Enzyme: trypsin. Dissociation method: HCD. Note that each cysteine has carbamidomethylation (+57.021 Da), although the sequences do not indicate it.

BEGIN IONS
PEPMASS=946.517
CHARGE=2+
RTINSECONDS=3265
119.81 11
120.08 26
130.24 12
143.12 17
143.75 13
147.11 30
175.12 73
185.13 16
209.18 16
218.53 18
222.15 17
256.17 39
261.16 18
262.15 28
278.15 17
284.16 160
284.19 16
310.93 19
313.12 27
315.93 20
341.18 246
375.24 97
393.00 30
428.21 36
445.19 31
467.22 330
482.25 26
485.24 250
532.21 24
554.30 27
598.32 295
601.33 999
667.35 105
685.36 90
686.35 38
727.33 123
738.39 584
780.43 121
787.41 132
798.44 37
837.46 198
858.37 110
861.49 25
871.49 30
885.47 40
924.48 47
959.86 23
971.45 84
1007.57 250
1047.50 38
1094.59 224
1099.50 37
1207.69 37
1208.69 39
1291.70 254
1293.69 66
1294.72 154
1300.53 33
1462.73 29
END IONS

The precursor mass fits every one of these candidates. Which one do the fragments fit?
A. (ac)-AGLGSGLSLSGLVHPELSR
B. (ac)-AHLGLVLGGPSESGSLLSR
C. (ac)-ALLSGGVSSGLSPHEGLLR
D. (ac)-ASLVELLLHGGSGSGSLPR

A, i.e. (ac)-AGLGSGLSLSGLVHPELSR. The matched b and y ions number 20 for A, 3 for B, 1 for C and 1 for D.

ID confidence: 99%
Fragment ions: y1 (175.12), a3 (256.17), y2 (262.15), b3 (284.16), b4 (341.18), y3 (375.24), b5 (428.21), b6-H2O (467.22), b6 (485.24), b7 (598.32), y5 (601.33), b8-H2O (667.35), b8 (685.36), y6 (738.39), b9-H2O (780.43), b9 (798.44), y7 (837.46), y17 2+ (861.49), b10 (885.47), b11-H2O (924.48), y9 (1007.57), y10 (1094.59), y11 (1207.69), y11 isotope (1208.69), b14 (1291.70), y12 (1294.72)